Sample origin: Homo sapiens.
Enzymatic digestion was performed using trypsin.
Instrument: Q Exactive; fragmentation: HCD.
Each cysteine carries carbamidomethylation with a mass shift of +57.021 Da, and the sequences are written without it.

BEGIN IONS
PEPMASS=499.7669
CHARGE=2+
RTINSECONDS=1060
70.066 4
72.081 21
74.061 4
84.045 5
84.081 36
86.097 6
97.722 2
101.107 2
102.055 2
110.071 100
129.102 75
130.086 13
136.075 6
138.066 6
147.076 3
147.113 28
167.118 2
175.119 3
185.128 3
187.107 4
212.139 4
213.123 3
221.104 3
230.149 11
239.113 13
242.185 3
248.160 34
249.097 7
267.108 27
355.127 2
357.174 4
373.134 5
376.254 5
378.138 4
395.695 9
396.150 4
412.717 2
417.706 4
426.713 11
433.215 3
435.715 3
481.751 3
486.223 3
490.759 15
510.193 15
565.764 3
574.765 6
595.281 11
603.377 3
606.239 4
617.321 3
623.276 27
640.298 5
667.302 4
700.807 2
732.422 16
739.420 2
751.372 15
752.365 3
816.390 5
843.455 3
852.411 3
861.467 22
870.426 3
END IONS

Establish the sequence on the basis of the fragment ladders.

Given a precursor m/z of 499.7669 and a charge of 2+, the neutral mass equals 997.519 Da.

y ions in order from the C-terminus, measured from water plus a proton (19.018):
y1 147.113: +128.095 = K
y2 248.160: +101.047 = T
y3 376.254: +128.094 = K
y5 603.377: +227.123 = a gap that could be A + R, or L/I + N, or Q + V
y6 732.422: +129.045 = E
y7 861.467: +129.045 = E
Gap from the last y ion to MH+: 137.06 = H

Series: b; read from: N-terminus; start: a proton (1.007):
b2 267.108: +266.101 = a gap that could be E + H
b3 396.150: +129.042 = E
b4 510.193: +114.043 = N
b5 623.276: +113.083 = L/I
b6 751.372: +128.096 = K
b7 852.411: +101.039 = T
MH+ - H2O - last b ion: 128.10 = K

The peptide HEENLKTK is the match, with a theoretical mass of 997.519 Da. Note that the steps do not separate L from I.

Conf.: 0.99
Peak annotations:
* 147.11 = y1
* 248.16 = y2
* 376.25 = y3
* 603.38 = y5
* 732.42 = y6
* 861.47 = y7
* 267.11 = b2
* 396.15 = b3
* 510.19 = b4
* 623.28 = b5
* 751.37 = b6
* 852.41 = b7
* 426.71 = b7^2
* 129.10 = y1-18
* 130.09 = y1-17
* 230.15 = y2-18
* 843.46 = y7-18
* 249.10 = b2-18
* 378.14 = b3-18
* 417.71 = b7-18^2
* 239.11 = a2
* 595.28 = a5
* 490.76 = p-18^2
* 242.19 = int LK
* 355.13 = int EEN-18
* 357.17 = int ENL
* 373.13 = int EEN
* 74.06 = imm(T)
* 84.05 = imm(E-18)
* 84.08 = imm(K-17)
* 86.10 = imm(L/I)
* 101.11 = imm(K)
* 102.06 = imm(E)
* 110.07 = imm(H)